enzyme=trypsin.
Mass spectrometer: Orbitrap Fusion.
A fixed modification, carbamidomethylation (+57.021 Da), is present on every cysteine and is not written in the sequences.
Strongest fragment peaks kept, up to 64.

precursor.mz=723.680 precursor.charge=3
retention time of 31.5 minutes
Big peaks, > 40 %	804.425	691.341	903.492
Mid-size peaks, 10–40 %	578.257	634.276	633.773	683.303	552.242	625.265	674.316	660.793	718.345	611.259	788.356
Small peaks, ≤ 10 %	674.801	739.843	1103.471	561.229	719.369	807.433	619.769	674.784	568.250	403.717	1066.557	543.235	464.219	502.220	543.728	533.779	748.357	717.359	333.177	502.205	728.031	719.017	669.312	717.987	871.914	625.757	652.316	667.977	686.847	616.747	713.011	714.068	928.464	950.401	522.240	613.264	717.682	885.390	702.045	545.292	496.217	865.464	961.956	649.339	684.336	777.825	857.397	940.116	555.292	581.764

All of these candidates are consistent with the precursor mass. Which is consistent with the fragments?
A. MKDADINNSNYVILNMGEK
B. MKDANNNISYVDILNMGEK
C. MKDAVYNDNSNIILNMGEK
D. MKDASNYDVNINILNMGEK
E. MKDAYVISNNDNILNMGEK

Answer: A (MKDADINNSNYVILNMGEK). Matched b and y fragment ions: 17 for A, 7 for B, 7 for C, 7 for D and 8 for E.

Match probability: 0.99
Fragment matches: y3 (333.18), y4 (464.22), y5 (578.26), y6 (691.34), y7 (804.43), y8 (903.49), y9 (1066.56), y9²⁺ (533.78), y13²⁺ (748.36), b5 (561.23), b6 (674.32), b7 (788.36), b10 (1103.47), b10²⁺ (552.24), b11²⁺ (633.77), b12²⁺ (683.30), b13²⁺ (739.84), b10-H2O²⁺ (543.24), b10-NH3²⁺ (543.73), b11-NH3²⁺ (625.27), b12-NH3²⁺ (674.80), prec-H2O³⁺ (717.68), b11²⁺+i (634.28)